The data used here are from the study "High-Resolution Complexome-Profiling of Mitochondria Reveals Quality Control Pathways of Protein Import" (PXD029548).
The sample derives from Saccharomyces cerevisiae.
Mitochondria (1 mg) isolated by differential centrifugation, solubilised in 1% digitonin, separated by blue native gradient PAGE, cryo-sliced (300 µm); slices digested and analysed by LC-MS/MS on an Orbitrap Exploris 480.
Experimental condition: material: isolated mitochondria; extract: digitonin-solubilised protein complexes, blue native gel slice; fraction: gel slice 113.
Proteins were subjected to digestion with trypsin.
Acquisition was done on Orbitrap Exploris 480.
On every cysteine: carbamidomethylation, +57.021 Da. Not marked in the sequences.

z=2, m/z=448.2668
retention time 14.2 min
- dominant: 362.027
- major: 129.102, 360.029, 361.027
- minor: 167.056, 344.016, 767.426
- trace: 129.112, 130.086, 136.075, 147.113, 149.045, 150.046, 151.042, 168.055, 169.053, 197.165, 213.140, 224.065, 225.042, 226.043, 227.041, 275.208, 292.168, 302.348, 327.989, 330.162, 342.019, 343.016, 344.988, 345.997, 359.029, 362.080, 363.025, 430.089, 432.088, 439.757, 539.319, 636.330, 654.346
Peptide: KIDTYKK (good, 90%)
Modified residues: none
Chemical formula: C41H70N10O12
Error: +1.8 ppm
Matched intensity: 21%
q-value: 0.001
Observed mass: 894.519 Da
Residues whose order the peaks leave open: T4-Y5
Ion assignments: 129.102 y1-H2O, 130.086 y1-NH3, 136.075 imm. Y, 147.113 y1, 275.208 y2, 439.757 prec-NH3++, 539.319 y4, 636.330 y5-H2O, 654.346 y5, 767.426 y6